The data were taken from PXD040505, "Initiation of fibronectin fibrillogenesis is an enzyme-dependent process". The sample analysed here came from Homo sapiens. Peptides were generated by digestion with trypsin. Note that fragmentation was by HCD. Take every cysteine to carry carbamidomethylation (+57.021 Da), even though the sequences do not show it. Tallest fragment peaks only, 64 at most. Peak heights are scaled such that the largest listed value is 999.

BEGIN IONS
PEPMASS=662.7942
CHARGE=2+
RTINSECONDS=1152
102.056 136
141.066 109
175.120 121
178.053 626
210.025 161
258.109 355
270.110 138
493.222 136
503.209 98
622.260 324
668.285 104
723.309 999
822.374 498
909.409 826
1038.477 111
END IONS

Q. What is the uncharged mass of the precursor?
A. Take the m/z, subtract 1.00728, multiply what remains by 2, and you get 1323.574 Da.

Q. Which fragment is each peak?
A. {"y1 +R": 175.120, "y4 +CAS": 493.222, "y5 +E": 622.260, "y6 +T": 723.309, "y7 +V": 822.374, "y8 +S": 909.409, "b5": 503.209, "b2-H2O": 141.066, "b3-H2O": 270.110, "EQ internal": 258.109, "immonium E": 102.056}

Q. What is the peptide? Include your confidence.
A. GTEQSVTECASR (0.99)